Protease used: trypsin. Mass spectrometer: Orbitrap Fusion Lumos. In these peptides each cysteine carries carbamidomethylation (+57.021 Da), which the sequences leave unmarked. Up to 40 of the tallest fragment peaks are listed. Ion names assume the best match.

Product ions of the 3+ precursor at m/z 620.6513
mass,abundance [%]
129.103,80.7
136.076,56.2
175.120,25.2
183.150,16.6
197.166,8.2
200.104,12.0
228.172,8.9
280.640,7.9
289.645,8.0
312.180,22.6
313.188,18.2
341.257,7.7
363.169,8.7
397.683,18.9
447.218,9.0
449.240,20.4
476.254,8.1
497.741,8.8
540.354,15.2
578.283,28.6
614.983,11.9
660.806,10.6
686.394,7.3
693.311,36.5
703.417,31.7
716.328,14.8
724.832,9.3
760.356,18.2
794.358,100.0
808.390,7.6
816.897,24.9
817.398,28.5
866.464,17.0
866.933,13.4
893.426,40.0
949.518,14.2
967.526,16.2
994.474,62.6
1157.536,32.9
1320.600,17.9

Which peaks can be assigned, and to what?
136.076: imm Y, 175.120: y1, 200.104: int AQ, 228.172: b2, 280.640: y4-H2O²⁺, 289.645: y4²⁺, 312.180: y2, 313.188: int LAQ, 341.257: b3, 363.169: int AQY, 397.683: y6²⁺, 447.218: y7²⁺, 449.240: y3, 476.254: int LAQY, 497.741: y8²⁺, 540.354: b5, 578.283: y4, 614.983: prec-NH3³⁺, 660.806: y10²⁺, 686.394: b6-NH3, 693.311: y5, 703.417: b6, 716.328: y11-NH3²⁺, 724.832: y11²⁺, 760.356: y12²⁺, 794.358: y6, 808.390: y13-NH3²⁺, 816.897: y13²⁺, 817.398: y13²⁺ isotope, 893.426: y7, 949.518: b8-H2O, 967.526: b8, 994.474: y8, 1157.536: y9, 1320.600: y10

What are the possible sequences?
#1 KVLAQYYTVTDEHHR - 99%

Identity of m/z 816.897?
Ion y13²⁺ is the peak at m/z 816.897: the last 13 residues (LAQYYTVTDEHHR), charge 2+.

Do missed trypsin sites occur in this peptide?
1, C-terminal to K1.

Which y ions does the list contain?
y1, y2, y3, y4, y5, y6, y7, y8, y9, y10, y11, y12 and y13.